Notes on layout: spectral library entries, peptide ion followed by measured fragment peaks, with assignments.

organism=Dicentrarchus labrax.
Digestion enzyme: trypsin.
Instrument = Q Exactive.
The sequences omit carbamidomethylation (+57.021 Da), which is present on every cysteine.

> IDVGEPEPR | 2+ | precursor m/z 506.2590
70.066 26 immonium P
72.082 53 immonium V
74.061 4
84.045 8 immonium E-H2O
84.081 11
86.097 100 immonium L/I
87.056 4
89.072 24
101.071 7
102.055 8 immonium E
110.072 8
120.081 12
129.102 10 int VG-CO
130.086 5
133.043 2
136.076 8
147.113 7
157.097 6 int VG
157.133 3
159.113 3
166.050 5
173.129 27
175.119 10 y1
183.076 16
183.113 8
185.165 7
187.071 6 int GE
187.108 5 int DV-CO
200.103 17
200.139 5
201.123 25 a2
215.103 3 int DV
227.103 3 int EP
229.118 32 b2
231.113 3
255.145 5 y2-NH3
272.172 35 y2
277.118 4
307.143 10
315.167 3
316.643 6
391.161 4
407.167 2
416.261 2
418.994 3
419.996 3
420.226 3
487.299 5
498.231 3
498.267 41 y4
504.218 3
534.270 3
583.330 4
586.365 6
610.331 4
610.832 5
658.856 3
663.312 4
684.330 23 y6
685.433 3
783.400 12 y7
797.366 2
810.379 3
898.423 3 y8
Chance of being right: 0.99

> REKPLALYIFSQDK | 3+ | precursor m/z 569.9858
120.081 42 immonium F
127.087 25
129.102 28 y1-H2O
130.086 12 y1-NH3
136.076 100 immonium Y
147.113 21 y1
157.134 14 int LA-CO
173.128 17
175.090 14
175.119 8
183.149 8 int PL-CO
185.128 7 int LA
203.085 10
211.143 11 int PL
226.118 13
233.164 12 int IF-CO
244.092 7 int QD
249.160 28 int LY-CO
261.159 8 int IF
262.140 21 y2
277.155 23 int LY
282.181 8 int PLA
286.151 12 b2
298.697 31
331.124 10 int SQD
334.216 45
348.213 7 b6 2+
355.240 15
372.188 7 y3-H2O
373.171 10 y3-NH3
380.229 9
390.758 43
404.755 12 b7 2+
407.234 9
414.244 20 b3
415.747 8
429.745 12
463.776 8
472.290 17
477.230 39 y4
478.193 7 int FSQD
485.282 10
527.330 8
528.325 16
539.292 7
596.387 13 a5
598.367 7
624.298 88 y5
624.376 13 b5
667.423 9 a6
683.362 10
695.419 26 b6
737.381 63 y6
770.370 11
771.374 21
780.508 14 a7
808.503 17 b7
858.482 10
900.445 53 y7
935.442 8
937.473 8
943.573 8 a8
971.567 14 b8
1013.530 15 y8
Chance of being right: 0.99

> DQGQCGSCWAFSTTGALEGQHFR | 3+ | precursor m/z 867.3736
184.072 7
186.088 23 int QG
209.056 13
216.098 9 a2
218.060 8 int CG
226.082 16 b2-H2O
227.067 28 b2-NH3
230.114 8 int TGA
231.062 19
238.082 6
244.093 93 b2
266.077 8
283.104 10 b3-H2O
287.081 10 int CGS-H2O
297.120 9
301.114 30 b3
305.091 14 int CGS
318.141 28
319.123 11 int CW-CO
322.188 30 y2
329.092 7
346.118 10 int GQC
347.118 12 int CW
360.104 31
394.135 11
412.147 10 b4-NH3
418.155 18 int CWA
429.173 16 b4
442.221 7 y3-NH3
459.247 29 y3
558.286 7 y10 2+
574.200 8
587.307 10 y4
589.205 12 b5
644.327 95 y5
690.332 10
722.241 8
725.860 7 y13 2+
761.376 7 y14 2+
773.370 64 y6
854.416 7 y15 2+
854.920 8 y15 2+ isotope
886.453 55 y7
934.431 7 y16 2+
947.470 12
957.490 32 y8
1006.461 10 y18 2+
1014.512 100 y9
1062.499 22
1086.473 13 y19 2+
1115.561 63 y10
1150.408 12 b10
1161.562 9
1179.015 8 y21 2+
1216.609 56 y11
1267.617 7
1268.623 9
1276.594 24
1285.637 6 y12-H2O
1286.618 7 y12-NH3
1303.641 98 y12
1450.709 73 y13
1521.744 40 y14
1707.813 12 y15
Chance of being right: 0.99

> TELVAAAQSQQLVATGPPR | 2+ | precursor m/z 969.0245
147.113 20
160.768 23
172.104 23
215.470 21
216.048 18
231.097 95 b2
293.212 19
344.181 95 b3
426.245 46 y4
442.751 24
474.022 22
527.294 72 y5
598.327 100 y6
697.397 46 y7
714.340 22
938.536 44 y9
1066.604 29 y10
1153.632 78 y11
1219.617 28
1236.410 28
1281.682 44 y12
1282.696 53 y12 isotope
1352.731 73 y13
1423.765 69 y14
1494.805 74 y15
1731.264 32
1774.794 26
1834.764 28
Chance of being right: 0.99